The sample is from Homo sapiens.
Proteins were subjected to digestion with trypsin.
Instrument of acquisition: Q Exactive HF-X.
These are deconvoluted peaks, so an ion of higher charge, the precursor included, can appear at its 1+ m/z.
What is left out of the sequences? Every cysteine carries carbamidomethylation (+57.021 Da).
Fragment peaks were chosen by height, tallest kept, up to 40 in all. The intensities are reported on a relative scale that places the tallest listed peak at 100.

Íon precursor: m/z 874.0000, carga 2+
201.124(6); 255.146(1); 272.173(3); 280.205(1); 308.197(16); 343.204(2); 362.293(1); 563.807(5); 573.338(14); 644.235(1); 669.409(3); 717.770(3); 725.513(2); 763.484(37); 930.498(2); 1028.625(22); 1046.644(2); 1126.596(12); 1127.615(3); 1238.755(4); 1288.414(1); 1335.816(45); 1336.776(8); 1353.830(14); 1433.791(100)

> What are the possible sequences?
SLIPPIPVS[Phospho]PPILAPR (99%)

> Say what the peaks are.
1433.791: y13+; 1335.816: y13-H3PO4+; 763.484: y7+; 1028.625: y10-H3PO4+; 308.197: int(IPP); 1126.596: y10+; 201.124: b2+; 563.807: y10++; 1238.755: y12-H3PO4+; 272.173: y2+; 343.204: y3+; 930.498: y8+; 255.146: y2-NH3+

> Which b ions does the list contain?
b2.

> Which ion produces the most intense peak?
At m/z 1433.791: y13+, corresponding to the last 13 residues (PPIPVSPPILAPR), charge 1+.

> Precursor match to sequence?
Referenced to the computed m/z of 873.9995, the error is +0.5 ppm.